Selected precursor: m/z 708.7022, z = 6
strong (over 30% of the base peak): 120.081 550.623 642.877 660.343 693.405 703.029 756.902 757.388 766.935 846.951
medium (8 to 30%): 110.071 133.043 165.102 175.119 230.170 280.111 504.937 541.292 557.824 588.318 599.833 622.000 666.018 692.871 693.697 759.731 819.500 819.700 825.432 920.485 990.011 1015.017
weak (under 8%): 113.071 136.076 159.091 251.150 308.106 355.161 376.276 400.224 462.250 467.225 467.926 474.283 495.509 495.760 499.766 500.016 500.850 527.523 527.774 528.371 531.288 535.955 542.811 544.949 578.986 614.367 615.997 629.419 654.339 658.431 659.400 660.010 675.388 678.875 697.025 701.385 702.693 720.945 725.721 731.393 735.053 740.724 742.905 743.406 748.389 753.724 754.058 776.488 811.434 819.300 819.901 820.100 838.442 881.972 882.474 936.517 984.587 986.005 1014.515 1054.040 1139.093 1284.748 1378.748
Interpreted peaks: 175.119 (y1 +R), 531.288 (y4 +QVE), 757.388 (y6 +PE), 557.824 (y7(2+) +K[TMT6plex]), 614.367 (y8(2+) +L), 1284.748 (y9 +G), 642.877 (y9(2+)), 693.405 (y10(2+) +T), 766.935 (y11(2+) +F), 846.951 (y12(2+) +C[Carbamidomethyl]), 920.485 (y13(2+) +F), 986.005 (y14(2+) +M), 1014.515 (y15(2+) +G), 474.283 (b5(2+)), 542.811 (b6(2+) +H), 599.833 (b7(2+) +N), 400.224 (b7(3+)), 692.871 (b8(2+) +W), 462.250 (b8(3+)), 756.902 (b9(2+) +Q), 504.937 (b9(3+)), 825.432 (b10(2+) +H), 550.623 (b10(3+)), 881.972 (b11(2+) +I), 588.318 (b11(3+)), 622.000 (b12(3+) +T), 990.011 (b13(2+) +D), 1054.040 (b14(2+) +Q), 703.029 (b14(3+)), 740.724 (b15(3+) +I), 1139.093 (b16(2+) +G), 759.731 (b16(3+)), 838.442 (y12-17(2+)), 748.389 (b9-17(2+)), 251.150 (internal HI), 280.111 (internal FC[Carbamidomethyl]-28), 308.106 (internal FC[Carbamidomethyl]), 355.161 (internal PEQ), 467.225 (internal HITD), 528.371 (internal GLK[TMT6plex]), 629.419 (internal TGLK[TMT6plex]), 110.071 (imm(H)), 120.081 (imm(F)), 133.043 (imm(C(cam))), 159.091 (imm(W)), 230.170 (whole tag), 882.474 (b11(2+) iso1), 1015.017 (y15(2+) iso1)
Top candidate: [TMT6plex]-K[TMT6plex]EGSSHNWQHITDQIGMFC[Carbamidomethyl]FTGLK[TMT6plex]PEQVER
P(correct): 99%
PTMs: a TMT 6/10/11-plex tag on the N-terminus, a TMT 6/10/11-plex tag on K1, carbamidomethylation on C19 and a TMT 6/10/11-plex tag on K24
Precursor mass error: +0.8 ppm
Bond coverage: 22 of 29
From protein: Aspartate aminotransferase, mitochondrial (Got2, P05202)
Measured neutral mass: 4246.170 Da
Stretches of unproven order: K1-S5, P25-E26, Q27-E29

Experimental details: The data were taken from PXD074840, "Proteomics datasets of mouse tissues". Taxon: Mus musculus. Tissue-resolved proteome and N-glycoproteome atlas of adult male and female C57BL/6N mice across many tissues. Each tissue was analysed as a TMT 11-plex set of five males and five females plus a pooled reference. Recorded for this sample: strain: C57BL/6N; sex: male and female mixed in TMT set. The digesting enzyme was trypsin. Spectra were acquired by HCD fragmentation; the instrument was Orbitrap Exploris 240.